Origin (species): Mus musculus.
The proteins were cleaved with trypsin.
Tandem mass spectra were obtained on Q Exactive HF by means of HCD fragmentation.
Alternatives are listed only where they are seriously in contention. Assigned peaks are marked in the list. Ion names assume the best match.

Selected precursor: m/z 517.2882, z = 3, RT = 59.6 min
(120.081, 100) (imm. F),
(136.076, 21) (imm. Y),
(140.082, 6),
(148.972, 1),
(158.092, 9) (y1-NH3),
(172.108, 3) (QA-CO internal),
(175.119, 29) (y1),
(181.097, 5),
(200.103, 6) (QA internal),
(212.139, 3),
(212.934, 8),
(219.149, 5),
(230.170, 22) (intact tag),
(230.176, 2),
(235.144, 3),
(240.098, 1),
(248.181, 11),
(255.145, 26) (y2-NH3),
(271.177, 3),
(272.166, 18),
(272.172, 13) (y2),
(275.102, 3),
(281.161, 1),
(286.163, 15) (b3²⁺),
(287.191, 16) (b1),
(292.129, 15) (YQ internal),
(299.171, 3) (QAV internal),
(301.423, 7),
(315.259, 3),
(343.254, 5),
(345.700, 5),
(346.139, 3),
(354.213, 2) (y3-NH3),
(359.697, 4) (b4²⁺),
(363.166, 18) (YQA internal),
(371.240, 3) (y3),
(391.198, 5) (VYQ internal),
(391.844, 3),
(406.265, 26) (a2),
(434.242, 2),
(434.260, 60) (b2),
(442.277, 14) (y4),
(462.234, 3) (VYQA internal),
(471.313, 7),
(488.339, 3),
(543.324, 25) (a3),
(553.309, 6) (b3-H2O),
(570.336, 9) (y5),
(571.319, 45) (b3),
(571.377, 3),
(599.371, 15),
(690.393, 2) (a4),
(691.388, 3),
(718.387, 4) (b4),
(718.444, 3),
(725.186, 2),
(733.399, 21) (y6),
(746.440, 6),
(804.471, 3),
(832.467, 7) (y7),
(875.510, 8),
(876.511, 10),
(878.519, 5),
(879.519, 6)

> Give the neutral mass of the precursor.
1548.843 Da, which is the difference m/z − 1.00728 multiplied by 3.

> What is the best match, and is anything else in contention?
[TMT6plex]-GFHFVYQAVPR, probability 0.99

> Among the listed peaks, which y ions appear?
y1, y2, y3, y4, y5, y6 and y7.

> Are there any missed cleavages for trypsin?
The peptide contains none.

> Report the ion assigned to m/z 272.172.
The ion y2 accounts for m/z 272.172: the last 2 residues (PR), charge 1+.